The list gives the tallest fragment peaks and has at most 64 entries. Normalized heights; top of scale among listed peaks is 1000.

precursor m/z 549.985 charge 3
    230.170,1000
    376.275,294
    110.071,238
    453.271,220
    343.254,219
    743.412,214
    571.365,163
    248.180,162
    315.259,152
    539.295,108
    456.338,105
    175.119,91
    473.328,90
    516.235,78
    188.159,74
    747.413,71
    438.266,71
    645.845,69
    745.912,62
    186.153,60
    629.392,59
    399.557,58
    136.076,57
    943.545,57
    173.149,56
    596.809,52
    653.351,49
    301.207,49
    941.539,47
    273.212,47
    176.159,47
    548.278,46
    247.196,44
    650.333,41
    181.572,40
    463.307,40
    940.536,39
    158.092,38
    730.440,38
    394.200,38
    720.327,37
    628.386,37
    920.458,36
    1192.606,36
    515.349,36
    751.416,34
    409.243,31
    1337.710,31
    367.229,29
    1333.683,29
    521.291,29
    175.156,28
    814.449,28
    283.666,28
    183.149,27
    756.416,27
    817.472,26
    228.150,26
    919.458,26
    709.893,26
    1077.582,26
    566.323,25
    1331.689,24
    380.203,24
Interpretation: [TMT6plex]-LLN[Deamidated]GDASTNRK[TMT6plex]
Conf.: 99%
Modified residues: a TMT 6/10/11-plex tag on the N-terminus, deamidation on N3 and a TMT 6/10/11-plex tag on K11; Chemical formula: C64[13C]8H124N18[15N]2O23; Monoisotopic mass: 1646.9357 Da; Cleavages seen: 7 of 10; From protein: 1-phosphatidylinositol 4,5-bisphosphate phosphodiesterase eta-2 (Plch2, A2AP18); Location: 575-585; Measured neutral mass: 1646.933 Da
Fragment assignments: 230.170: tag ion, 315.259: a1, 343.254: b1, 376.275: y1, 409.243: y5-NH3++, 453.271: y6++, 456.338: b2, 515.349: y2-NH3, 539.295: y8++, 571.365: b3, 596.809: y9++, 628.386: b4, 629.392: y3-NH3, 653.351: y10++, 730.440: y4-NH3, 743.412: b5, 814.449: b6, 817.472: y5-NH3, 1077.582: y8, 1192.606: y9

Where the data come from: Source organism: Mus musculus. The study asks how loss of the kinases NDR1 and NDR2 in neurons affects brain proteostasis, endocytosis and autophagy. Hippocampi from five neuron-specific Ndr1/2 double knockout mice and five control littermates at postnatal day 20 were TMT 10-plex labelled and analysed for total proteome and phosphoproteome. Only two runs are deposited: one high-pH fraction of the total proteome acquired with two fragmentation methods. Hippocampus lysis, trypsin digestion, TMT 10-plex labelling, pooling, C18 cleanup, sequential TiO2/Fe-NTA phosphoenrichment (flow-through for total proteome), high-pH reversed-phase fractionation; DDA on Orbitrap Eclipse with HCD MS2 or SPS MS3. Recorded for this sample: strain: C57BL/6J background; material: hippocampus; time: postnatal day 20; extract: total proteome (phospho-enrichment flow-through), high-pH reversed-phase fraction; tmt mix: 5 control and 5 Ndr1/2 double knockout hippocampi; fraction: high-pH fraction 4. The protease used was trypsin. Spectra were acquired by HCD fragmentation; the instrument was Orbitrap Eclipse.